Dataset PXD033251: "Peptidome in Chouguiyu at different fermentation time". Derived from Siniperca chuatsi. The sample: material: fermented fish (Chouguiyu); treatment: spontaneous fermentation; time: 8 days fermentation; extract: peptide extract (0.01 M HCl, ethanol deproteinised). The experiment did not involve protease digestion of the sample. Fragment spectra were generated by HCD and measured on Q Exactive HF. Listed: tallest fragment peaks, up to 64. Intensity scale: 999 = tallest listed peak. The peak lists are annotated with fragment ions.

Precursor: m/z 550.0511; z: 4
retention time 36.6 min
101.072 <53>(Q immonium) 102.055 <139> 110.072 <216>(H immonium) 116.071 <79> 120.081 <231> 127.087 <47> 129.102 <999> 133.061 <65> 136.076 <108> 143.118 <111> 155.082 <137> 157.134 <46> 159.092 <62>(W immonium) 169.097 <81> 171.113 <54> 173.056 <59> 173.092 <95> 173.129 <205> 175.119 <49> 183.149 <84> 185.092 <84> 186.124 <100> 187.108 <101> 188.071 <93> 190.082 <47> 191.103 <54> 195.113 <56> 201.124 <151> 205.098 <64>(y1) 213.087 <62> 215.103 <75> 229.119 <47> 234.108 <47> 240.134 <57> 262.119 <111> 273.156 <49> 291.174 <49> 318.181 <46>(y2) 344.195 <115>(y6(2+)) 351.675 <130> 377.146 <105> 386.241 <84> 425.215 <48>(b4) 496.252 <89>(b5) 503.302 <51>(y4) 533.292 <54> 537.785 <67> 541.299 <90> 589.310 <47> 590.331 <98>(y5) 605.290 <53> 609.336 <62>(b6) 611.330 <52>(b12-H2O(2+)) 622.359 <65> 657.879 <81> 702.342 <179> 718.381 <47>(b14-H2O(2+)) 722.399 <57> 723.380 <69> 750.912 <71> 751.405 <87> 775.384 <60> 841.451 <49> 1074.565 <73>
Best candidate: STVHAITATQKTVDGPSGKLW
Posterior probability: 90%
Modified residues: none | Formula: C97H157N27O31 | Calculated mass: 2196.1539 Da | Mass error: +9.7 ppm | Intensity explained: 16% | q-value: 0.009 | Source protein: Glyceraldehyde-3-phosphate dehydrogenase (D7RF66) | Order taken from the database: S1-H4, T7-G15, G18-K19